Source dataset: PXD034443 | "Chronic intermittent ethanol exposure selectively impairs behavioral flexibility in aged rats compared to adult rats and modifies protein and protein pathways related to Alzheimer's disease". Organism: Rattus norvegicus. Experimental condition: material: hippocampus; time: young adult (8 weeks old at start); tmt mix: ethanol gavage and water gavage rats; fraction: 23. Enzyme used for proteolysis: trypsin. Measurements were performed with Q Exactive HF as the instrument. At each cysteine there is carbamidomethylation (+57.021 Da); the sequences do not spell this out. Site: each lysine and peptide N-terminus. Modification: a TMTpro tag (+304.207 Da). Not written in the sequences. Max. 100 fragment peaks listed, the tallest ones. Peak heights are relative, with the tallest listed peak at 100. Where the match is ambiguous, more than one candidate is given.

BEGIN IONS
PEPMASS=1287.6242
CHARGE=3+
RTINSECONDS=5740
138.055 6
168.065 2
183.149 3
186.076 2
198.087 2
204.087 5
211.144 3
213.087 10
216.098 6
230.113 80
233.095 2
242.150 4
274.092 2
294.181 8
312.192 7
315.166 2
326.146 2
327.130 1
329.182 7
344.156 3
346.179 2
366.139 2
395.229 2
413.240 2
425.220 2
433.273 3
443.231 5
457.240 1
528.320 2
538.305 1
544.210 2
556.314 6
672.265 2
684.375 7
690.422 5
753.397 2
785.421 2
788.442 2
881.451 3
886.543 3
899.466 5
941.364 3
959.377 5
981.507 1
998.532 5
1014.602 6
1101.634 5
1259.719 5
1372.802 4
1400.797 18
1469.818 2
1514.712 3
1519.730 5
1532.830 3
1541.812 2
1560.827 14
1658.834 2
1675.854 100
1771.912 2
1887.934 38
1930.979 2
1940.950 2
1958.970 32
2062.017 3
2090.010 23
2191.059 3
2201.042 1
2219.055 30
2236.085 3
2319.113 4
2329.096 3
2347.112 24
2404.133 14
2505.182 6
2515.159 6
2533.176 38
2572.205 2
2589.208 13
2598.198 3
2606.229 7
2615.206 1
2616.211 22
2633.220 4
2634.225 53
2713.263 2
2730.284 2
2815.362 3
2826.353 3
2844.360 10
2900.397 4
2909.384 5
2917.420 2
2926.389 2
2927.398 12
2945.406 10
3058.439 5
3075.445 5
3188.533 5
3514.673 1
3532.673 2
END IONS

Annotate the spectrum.
y2 +PN: 230.113
y3 +V: 329.182
y4 +Q: 457.240
y7 +LQS: 785.421
b1 +Q: 433.273
b3 +TR: 690.422
b5 +PV: 886.543
b6 +Q: 1014.602
b7 +S: 1101.634
b9 +WL: 1400.797
b10 +C: 1560.827
b11 +D: 1675.854
b13 +PD: 1887.934
b14 +A: 1958.970
b15 +M: 2090.010
b16 +E: 2219.055
b17 +Q: 2347.112
b18 +G: 2404.133
b19 +E: 2533.176
b20 +T: 2634.225
b22 +PL: 2844.360
b23 +T: 2945.406
b28: 3532.673
y2-17: 213.087
b11-17: 1658.834
b14-18: 1940.950
b16-18: 2201.042
b17-18: 2329.096
b19-18: 2515.159
b20-18: 2616.211
b21-18: 2713.263
b22-18: 2826.353
b23-18: 2927.398
b24-18: 3058.439
b28-18: 3514.673
a9: 1372.802
a10: 1532.830
a14: 1930.979
a15: 2062.017
a16: 2191.059
a17: 2319.113
a19: 2505.182
a20: 2606.229
a23: 2917.420
internal-PL-28: 183.149
internal-QS-18: 198.087
internal-PL: 211.144
internal-QS: 216.098
internal-TM: 233.095
internal-LQ: 242.150
internal-TPL-18: 294.181
internal-TPL: 312.192
internal-VQS: 315.166
internal-QSQ-18: 326.146
internal-QSQ: 344.156
internal-LTM: 346.179
internal-TPLT: 413.240
internal-PLTM: 443.231
internal-PDAME: 544.210
internal-PLTML: 556.314
internal-PDAMEQ: 672.265
internal-PLTMLQ: 684.375

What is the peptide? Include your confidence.
1) QTRPVQSWLCDPDAMEQGETPLTMLQSQVPN - 99%

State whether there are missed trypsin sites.
Missed sites: 0.

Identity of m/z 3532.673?
m/z 3532.673 represents b28, namely the first 28 residues (QTRPVQSWLCDPDAMEQGETPLTMLQSQ), charge 1+.

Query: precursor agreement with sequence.
Calculated m/z 1287.6241 implies an error of +0.1 ppm.